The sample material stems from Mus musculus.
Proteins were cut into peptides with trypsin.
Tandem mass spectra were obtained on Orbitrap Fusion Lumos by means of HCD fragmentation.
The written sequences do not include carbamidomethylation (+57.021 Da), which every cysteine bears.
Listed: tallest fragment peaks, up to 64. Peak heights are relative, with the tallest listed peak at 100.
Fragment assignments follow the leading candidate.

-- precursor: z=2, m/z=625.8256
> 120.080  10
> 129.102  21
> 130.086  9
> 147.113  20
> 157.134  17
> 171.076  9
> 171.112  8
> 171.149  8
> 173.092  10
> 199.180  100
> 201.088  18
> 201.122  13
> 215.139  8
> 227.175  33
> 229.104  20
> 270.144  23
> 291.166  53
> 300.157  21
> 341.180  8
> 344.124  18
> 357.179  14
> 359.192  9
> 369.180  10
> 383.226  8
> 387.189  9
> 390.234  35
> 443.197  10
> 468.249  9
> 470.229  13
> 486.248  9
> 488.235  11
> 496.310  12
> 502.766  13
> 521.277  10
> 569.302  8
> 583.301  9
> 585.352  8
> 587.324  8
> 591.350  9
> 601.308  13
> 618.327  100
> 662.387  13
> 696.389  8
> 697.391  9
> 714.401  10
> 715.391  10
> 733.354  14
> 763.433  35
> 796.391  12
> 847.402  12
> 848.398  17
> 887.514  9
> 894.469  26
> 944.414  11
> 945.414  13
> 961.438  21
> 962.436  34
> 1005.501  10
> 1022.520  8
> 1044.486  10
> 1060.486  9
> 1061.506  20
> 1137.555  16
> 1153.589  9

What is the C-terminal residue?
Lysine, symbol K.

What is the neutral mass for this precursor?
Evaluating 2 × (m/z − 1.00728) gives 1249.637 Da.

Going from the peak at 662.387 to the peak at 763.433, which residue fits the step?
Gap 101.046: threonine (T), residue mass 101.048.

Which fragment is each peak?
147.113  y1+
591.350  y5+
662.387  y6+
763.433  y7+
894.469  y8+
1022.520  y9+
1137.555  y10+
357.179  b3+
129.102  y1-H2O+
130.086  y1-NH3+
1005.501  y9-NH3+
502.766  y9-H2O++
201.122  a2+

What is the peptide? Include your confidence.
{"LDQMTAMSLLK": "99%"}

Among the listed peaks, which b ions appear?
b3.

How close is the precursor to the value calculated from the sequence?
Referenced to the computed m/z of 625.8278, the error is -3.5 ppm.